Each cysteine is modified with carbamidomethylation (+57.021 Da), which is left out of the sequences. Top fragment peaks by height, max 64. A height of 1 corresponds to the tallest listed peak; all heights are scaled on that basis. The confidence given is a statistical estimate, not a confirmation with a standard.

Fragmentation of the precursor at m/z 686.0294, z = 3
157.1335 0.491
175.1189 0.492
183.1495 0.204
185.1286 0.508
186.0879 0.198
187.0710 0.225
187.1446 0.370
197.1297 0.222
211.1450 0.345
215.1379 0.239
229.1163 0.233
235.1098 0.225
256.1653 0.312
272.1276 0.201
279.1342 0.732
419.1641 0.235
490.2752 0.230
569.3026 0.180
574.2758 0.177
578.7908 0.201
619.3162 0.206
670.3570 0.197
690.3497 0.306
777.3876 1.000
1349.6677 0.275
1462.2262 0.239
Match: DAGPELLAAVQTISAEAPFR (fairly high, 90%)
Modifications: none; Formula: C91H146N24O30; Precursor error: +1.3 ppm; Backbone bonds with an ion: 6 of 19; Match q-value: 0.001; Protein: Alpha-ketoglutarate-dependent dioxygenase AlkB (alkB2, Q1LCJ9); Protein positions: 38-57; Protein's organism: Cupriavidus metallidurans; Observed mass: 2055.066 Da
Peaks accounted for: 175.12 (y(1)), 187.07 (b(2)), 256.17 (int. LAA), 490.28 (y(4)), 619.32 (y(5)), 690.35 (y(6)), 777.39 (y(7))

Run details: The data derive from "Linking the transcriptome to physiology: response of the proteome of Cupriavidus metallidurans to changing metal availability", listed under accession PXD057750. Material from Cupriavidus metallidurans CH34 was analysed. Conditions of this sample: medium: Tris-buffered mineral salt medium with sodium gluconate. Digest: trypsin. Fragmentation: HCD; instrument: Orbitrap Exploris 480.